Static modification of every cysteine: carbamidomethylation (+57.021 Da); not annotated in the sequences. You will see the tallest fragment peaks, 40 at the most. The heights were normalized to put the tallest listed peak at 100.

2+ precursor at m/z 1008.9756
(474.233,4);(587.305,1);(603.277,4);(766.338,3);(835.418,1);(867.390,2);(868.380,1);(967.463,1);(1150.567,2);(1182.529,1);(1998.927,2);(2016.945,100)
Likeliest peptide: K[Lactyl]AVTDFTSEVTYEPDSR
Estimated probability: 40%
Observed mass: 2015.937 Da
Interpreted peaks:
2016.945 → parent
474.233 → y4
603.277 → y5
766.338 → y6
867.390 → y7
1150.567 → b10
835.418 → b7
1182.529 → y10
587.305 → b5

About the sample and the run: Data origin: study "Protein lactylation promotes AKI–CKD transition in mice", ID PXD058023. The material is from Mus musculus. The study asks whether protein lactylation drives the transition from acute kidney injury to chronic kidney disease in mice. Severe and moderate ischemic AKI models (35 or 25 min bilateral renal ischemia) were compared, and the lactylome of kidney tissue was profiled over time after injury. Experimental condition: material: kidney. The peptides result from digestion with trypsin. Run on timsTOF Pro. Fragments with a clear isotope pattern were recalculated as singly charged ions.